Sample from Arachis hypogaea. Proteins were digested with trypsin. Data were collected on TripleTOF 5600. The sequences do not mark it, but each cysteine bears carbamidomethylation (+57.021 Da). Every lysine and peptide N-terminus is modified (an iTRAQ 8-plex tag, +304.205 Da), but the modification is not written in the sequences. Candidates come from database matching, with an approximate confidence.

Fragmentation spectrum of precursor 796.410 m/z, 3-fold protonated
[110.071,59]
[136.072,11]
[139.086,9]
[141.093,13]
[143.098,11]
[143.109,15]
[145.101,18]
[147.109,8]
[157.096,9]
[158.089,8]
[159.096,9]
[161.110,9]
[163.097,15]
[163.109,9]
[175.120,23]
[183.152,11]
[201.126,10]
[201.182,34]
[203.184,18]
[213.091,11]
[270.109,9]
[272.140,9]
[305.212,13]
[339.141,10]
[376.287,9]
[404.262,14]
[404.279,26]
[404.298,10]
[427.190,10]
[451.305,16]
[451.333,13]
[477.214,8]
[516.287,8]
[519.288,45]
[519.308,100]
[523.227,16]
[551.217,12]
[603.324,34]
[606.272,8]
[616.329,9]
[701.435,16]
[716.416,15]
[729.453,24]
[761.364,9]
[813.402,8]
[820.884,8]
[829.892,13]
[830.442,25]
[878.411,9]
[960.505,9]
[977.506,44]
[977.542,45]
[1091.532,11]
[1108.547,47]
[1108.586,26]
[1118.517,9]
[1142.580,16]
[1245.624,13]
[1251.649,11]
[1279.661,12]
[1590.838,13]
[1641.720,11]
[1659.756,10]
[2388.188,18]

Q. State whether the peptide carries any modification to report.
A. Negative.

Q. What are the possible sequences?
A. VDPLPDGSGHMFNLSVQNR, probability 99%

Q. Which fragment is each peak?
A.
* 110.071 = immonium H
* 175.120 = y1
* 270.109 = int(PDG)
* 272.140 = y2-NH3
* 305.212 = whole tag
* 339.141 = int(GSGH)
* 376.287 = a1
* 404.279 = b1
* 516.287 = y4
* 519.308 = b2
* 603.324 = y5
* 716.416 = y6
* 729.453 = b4
* 820.884 = y15-H2O^2
* 829.892 = y15^2
* 830.442 = y7
* 960.505 = y8-NH3
* 977.506 = y8
* 1091.532 = y9-NH3
* 1108.547 = y9
* 1142.580 = b9
* 1245.624 = y10
* 1279.661 = b10
* 1641.720 = y15-NH3

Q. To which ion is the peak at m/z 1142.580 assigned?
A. That peak, m/z 1142.580, is b9: the first 9 residues (VDPLPDGSG), charge 1+.

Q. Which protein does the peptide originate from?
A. Single-stranded DNA-binding protein (Ahy_A03g010942, A0A445DP24), residues 181 to 199; the same sequence is also encoded elsewhere (other genes: 1).

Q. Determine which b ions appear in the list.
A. b1, b2, b4, b9 and b10.